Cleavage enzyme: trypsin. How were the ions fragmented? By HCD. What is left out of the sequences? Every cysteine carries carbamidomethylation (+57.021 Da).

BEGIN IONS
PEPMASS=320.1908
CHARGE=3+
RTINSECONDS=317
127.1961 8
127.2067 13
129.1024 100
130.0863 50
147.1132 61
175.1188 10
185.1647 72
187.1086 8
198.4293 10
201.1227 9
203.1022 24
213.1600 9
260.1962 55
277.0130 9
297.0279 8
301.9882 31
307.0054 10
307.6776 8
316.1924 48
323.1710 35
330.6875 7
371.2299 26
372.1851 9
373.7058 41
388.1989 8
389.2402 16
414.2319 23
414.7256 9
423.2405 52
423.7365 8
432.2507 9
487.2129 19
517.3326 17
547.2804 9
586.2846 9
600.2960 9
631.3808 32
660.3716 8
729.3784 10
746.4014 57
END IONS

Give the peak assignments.
147.1132 y1; 260.1962 y2; 389.2402 y3; 517.3326 y4; 631.3808 y5; 316.1924 y5++; 746.4014 y6; 373.7058 y6++; 423.2405 y7++; 213.1600 b2; 129.1024 y1-H2O; 130.0863 y1-NH3; 371.2299 y3-H2O; 307.6776 y5-NH3++; 729.3784 y6-NH3; 414.2319 y7-H2O++; 414.7256 y7-NH3++; 185.1647 a2; 372.1851 int. NKE; 487.2129 int. DNKE

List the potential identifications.
- LVDNKELK - 0.99

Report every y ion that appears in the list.
y1, y2, y3, y4, y5, y6 and y7.

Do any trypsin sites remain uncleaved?
It contains 1, located after K5.

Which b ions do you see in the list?
b2.